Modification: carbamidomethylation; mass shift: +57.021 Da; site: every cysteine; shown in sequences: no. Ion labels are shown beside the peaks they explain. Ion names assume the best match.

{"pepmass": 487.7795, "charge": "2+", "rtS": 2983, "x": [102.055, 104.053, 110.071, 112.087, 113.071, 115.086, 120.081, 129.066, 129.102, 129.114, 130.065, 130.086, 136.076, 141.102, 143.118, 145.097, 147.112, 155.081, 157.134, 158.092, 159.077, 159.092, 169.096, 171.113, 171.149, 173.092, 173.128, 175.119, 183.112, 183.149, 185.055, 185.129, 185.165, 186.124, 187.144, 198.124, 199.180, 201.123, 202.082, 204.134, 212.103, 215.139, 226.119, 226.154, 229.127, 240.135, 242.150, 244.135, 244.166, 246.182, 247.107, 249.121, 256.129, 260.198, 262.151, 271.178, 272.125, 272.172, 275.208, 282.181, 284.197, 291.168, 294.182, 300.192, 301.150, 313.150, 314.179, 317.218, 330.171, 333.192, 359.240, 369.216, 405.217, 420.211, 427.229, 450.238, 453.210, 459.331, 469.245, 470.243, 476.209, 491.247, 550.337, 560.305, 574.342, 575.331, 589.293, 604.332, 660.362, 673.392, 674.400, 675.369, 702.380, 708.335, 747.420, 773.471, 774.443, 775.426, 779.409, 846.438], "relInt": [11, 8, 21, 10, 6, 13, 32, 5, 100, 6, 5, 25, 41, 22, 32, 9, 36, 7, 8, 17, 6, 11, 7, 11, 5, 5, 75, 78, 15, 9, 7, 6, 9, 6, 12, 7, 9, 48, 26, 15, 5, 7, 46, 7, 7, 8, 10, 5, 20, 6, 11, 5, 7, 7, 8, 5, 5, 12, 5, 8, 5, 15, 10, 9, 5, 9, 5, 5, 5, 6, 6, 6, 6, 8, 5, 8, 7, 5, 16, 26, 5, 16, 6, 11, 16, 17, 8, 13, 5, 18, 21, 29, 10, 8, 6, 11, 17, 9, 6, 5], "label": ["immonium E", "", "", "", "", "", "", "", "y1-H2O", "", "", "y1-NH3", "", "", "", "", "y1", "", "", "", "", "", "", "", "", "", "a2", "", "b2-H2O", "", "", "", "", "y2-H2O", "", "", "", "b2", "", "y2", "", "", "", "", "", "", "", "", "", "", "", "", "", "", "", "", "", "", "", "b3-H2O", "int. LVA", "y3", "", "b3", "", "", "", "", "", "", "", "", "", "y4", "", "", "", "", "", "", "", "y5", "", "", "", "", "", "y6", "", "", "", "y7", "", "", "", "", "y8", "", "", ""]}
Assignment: SLVAIAESGK (confidence 99%)
Chemical formula: C42H75N11O15
Calculated monoisotopic mass: 973.5444 Da
Precursor mass error: +0.0 ppm
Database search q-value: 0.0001
Source protein: HTH-type transcriptional regulator MetR (Rmet_4563, Q1LEK1)
Precursor neutral mass: 973.544 Da
Order not fixed by the main ion series: S1-L2

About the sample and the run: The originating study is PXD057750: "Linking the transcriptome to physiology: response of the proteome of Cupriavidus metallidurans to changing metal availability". Sample origin: Cupriavidus metallidurans CH34. Conditions of this sample: medium: Tris-buffered mineral salt medium with sodium gluconate. Proteins were cut into peptides with trypsin. Mass spectrometer: Orbitrap Exploris 480. Fragmentation method: HCD.